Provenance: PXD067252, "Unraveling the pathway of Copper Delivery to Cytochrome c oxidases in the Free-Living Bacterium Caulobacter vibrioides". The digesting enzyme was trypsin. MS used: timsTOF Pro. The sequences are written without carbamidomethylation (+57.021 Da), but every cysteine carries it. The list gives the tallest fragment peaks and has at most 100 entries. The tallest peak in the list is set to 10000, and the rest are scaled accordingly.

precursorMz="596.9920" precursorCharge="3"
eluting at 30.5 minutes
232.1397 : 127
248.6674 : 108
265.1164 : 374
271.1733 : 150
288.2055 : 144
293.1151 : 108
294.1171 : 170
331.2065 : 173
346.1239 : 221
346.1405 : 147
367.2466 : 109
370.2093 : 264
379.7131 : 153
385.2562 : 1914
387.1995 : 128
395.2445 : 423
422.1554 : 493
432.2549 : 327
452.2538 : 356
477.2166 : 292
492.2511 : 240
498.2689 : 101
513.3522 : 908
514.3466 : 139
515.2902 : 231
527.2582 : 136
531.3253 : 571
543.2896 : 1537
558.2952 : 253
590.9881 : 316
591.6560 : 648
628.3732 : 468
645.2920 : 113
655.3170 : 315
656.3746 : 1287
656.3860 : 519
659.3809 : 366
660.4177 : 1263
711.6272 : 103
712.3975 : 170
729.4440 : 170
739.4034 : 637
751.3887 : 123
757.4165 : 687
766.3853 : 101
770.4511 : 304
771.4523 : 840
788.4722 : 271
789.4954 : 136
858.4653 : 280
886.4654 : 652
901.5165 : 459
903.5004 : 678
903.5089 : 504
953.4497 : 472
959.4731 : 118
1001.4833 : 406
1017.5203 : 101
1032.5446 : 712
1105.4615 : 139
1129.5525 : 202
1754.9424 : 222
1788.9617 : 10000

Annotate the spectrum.
288.21  y2 +LR
385.26  y3 +P
513.35  y4 +K
660.42  y5 +F
788.47  y6 +Q
903.51  y7 +D
452.25  y7++
1032.54  y8 +E
543.29  b5
656.37  b6 +L
757.42  b7 +T
886.47  b8 +E
1001.48  b9 +D
1129.55  b10 +Q
751.39  b13++ +FKP
271.17  y2-NH3
367.25  y3-H2O
248.67  y4-NH3++
771.45  y6-NH3
558.30  y9-H2O++
739.40  b7-H2O
370.21  b7-H2O++
492.25  b9-H2O++
858.47  a8
590.99  parent-H2O+++
1788.96  parent
346.12  internal TED

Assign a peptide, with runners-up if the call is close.
1) RLSGELTEDQFKPLR | 99%
Likely co-fragmented peptide: YEELQVTVGR/2 at m/z 597.31, with y2 232.14, b2 293.12, y3 331.21, b3 422.16, y4 432.25, y5 531.33, y6 659.38, y8 901.52